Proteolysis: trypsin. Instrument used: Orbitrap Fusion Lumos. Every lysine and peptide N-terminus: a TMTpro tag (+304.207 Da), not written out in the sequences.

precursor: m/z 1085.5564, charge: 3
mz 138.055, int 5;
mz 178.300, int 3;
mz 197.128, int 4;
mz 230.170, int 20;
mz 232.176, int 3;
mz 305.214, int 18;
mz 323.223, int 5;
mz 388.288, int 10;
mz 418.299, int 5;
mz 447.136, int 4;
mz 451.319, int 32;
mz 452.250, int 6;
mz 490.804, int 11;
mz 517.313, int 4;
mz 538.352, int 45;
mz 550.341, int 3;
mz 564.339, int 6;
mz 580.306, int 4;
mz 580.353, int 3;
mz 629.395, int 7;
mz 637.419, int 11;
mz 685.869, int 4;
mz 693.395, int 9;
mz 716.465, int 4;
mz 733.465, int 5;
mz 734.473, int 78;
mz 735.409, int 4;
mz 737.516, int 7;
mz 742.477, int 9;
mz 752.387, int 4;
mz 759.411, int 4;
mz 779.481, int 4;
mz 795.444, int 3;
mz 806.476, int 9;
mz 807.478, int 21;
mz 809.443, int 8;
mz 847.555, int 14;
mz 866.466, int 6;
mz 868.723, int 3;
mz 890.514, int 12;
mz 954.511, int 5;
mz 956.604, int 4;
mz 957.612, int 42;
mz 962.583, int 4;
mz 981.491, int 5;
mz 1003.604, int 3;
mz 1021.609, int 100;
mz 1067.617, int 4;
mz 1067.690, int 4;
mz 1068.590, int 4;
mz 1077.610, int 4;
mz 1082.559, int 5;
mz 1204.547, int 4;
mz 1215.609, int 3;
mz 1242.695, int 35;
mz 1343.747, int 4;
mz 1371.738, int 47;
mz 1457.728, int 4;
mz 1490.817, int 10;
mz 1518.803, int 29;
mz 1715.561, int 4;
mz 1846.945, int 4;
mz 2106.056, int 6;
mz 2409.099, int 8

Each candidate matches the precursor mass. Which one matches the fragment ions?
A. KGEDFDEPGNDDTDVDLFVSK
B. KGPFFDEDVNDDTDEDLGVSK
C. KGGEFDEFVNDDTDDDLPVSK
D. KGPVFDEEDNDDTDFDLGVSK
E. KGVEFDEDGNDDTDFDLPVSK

Selected: C, KGGEFDEFVNDDTDDDLPVSK.

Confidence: 99%
Assignments: 197.128 (internal PV); 305.214 (tag ion); 447.136 (internal DDTD); 451.319 (y_1); 490.804 (b_4^2); 538.352 (y_2); 564.339 (b_5^2); 637.419 (y_3); 716.465 (y_4-H2O); 734.473 (y_4); 737.516 (b_1); 809.443 (b_9^2); 847.555 (y_5); 866.466 (b_10^2); 962.583 (y_6); 981.491 (b_12^2); 1077.610 (y_7); 1204.547 (b_16^2); 1242.695 (b_6); 1343.747 (a_7); 1371.738 (b_7); 1490.817 (a_8); 1518.803 (b_8); 1846.945 (b_11)